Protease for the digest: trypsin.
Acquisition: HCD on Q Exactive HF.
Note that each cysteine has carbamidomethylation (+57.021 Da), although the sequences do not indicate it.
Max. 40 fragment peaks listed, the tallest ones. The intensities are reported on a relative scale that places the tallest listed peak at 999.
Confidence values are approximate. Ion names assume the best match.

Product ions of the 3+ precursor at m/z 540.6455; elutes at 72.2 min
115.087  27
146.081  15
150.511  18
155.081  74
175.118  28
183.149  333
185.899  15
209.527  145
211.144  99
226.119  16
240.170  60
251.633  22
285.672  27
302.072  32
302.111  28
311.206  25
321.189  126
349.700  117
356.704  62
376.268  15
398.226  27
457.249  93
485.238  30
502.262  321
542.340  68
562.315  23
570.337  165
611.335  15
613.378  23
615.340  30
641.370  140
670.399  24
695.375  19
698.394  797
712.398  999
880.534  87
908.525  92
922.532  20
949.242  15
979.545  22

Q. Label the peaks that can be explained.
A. 175.12 y1+; 502.26 y4+; 251.63 y4++; 615.34 y5+; 712.40 y6+; 356.70 y6++; 922.53 y8+; 979.55 y9+; 457.25 b5+; 570.34 b6+; 285.67 b6++; 641.37 b7+; 321.19 b7++; 698.39 b8+; 349.70 b8++; 398.23 b9++; 908.53 b10+; 485.24 y4-NH3+; 695.38 y6-NH3+; 542.34 a6+; 613.38 a7+; 670.40 a8+; 880.53 a10+; 155.08 internal GP; 183.15 internal PI-CO; 211.14 internal PI; 226.12 internal AGP

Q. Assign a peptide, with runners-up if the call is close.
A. RTGAAIAGPIPLPTER 99%